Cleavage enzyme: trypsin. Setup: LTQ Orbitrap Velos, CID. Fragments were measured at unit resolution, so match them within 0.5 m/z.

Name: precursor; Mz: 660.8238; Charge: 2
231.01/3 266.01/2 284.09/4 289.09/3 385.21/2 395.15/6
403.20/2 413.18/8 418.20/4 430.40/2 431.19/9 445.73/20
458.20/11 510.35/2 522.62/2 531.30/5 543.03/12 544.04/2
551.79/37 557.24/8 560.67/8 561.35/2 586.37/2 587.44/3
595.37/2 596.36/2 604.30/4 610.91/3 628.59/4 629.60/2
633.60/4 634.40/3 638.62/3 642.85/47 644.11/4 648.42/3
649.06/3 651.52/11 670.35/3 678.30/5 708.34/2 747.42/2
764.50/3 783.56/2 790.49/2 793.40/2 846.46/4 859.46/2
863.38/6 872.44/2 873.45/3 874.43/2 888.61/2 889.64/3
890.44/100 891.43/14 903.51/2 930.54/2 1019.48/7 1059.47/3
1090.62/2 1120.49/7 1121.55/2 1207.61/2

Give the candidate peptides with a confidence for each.
1) LSTEPDFLENR (99%)

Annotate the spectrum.
mz,ion
289.09,y2
418.20,y3
531.30,y4
678.30,y5
793.40,y6
890.44,y7
445.73,y7²⁺
1019.48,y8
1120.49,y9
560.67,y9²⁺
1207.61,y10
604.30,y10²⁺
431.19,b4
903.51,b8
872.44,y7-H2O
873.45,y7-NH3
551.79,y9-H2O²⁺
284.09,b3-H2O
413.18,b4-H2O
651.52,precursor-H2O²⁺
874.43,y7-NH3 M+1
891.43,y7 M+1
1121.55,y9 M+1

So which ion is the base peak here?
m/z 890.44 is due to y7, that is, the last 7 residues (PDFLENR), charge 1+.